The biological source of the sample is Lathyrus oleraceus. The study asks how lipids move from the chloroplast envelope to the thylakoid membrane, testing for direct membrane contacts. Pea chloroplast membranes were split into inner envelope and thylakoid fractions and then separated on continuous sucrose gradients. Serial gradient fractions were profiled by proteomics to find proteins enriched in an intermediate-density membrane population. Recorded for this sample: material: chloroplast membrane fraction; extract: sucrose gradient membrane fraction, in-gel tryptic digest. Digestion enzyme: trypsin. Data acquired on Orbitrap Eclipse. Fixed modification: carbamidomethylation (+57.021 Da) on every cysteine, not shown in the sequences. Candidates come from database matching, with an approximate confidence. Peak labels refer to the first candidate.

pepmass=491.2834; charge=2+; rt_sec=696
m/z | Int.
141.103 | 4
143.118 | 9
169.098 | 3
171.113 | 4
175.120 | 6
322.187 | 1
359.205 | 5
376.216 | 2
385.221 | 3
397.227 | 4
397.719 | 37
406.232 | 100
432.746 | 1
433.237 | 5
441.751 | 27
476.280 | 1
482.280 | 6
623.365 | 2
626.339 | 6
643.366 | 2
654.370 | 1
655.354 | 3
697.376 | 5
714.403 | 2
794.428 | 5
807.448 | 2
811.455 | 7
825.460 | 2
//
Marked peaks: 141.103 -> internal AP-CO; 143.118 -> a2+; 169.098 -> internal AP; 171.113 -> b2+; 175.120 -> y1+; 322.187 -> y6++; 359.205 -> y3+; 397.227 -> y8-H2O++; 397.719 -> y8-NH3++; 406.232 -> y8++; 432.746 -> y9-H2O++; 433.237 -> y9-NH3++; 441.751 -> y9++; 482.280 -> prec-H2O++; 623.365 -> b7+; 626.339 -> y6-NH3+; 643.366 -> y6+; 697.376 -> y7-NH3+; 714.403 -> y7+; 794.428 -> y8-NH3+; 807.448 -> b9+; 811.455 -> y8+
Putative peptide: VAPAGARPSR
Assignment confidence: almost certain, 99%
Modifications: none | Monoisotopic mass: 980.5516 Da | From protein: RNA-binding protein cp29b (KIW84_061957, A0A9D4W3X4) | Taxon: Pisum sativum | Observed mass: 980.552 Da | Residues whose order the peaks leave open: G5-R7, P8-S9